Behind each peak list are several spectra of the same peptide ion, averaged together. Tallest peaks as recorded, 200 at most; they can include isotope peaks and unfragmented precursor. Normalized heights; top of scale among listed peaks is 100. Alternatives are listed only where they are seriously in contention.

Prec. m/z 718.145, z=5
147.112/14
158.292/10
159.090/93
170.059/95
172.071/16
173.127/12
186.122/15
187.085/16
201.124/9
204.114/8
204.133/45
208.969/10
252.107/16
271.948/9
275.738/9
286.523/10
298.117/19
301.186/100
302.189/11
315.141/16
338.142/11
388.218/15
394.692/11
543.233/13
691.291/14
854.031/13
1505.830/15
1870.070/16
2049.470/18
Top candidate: WQQGNVFSC(cam)SVM(ox)HEALHNHYTQKSLSLSPGK
How sure: long shot
Alternatives: WQQGNVFSC(cam)SVMHEALH(ox)NHYTQKSLSLSPGK (long shot); WQQGNVFSC(cam)SVMHEALHNH(ox)YTQKSLSLSPGK (long shot); WQQGNVFSC(cam)SVMH(ox)EALHNHYTQKSLSLSPGK (long shot)
Fragment assignments (first sequence): [(147.112, "y1"), (159.090, "imm(W)"), (172.071, "int GN"), (173.127, "int SL-CO"), (186.122, "y2-H2O"), (201.124, "int SL"), (204.133, "y2"), (252.107, "int HN"), (298.117, "b2-NH3"), (301.186, "y3"), (302.189, "y3 isotope"), (315.141, "b2"), (338.142, "int HEA"), (388.218, "y4")]

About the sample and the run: Fragmented by HCD.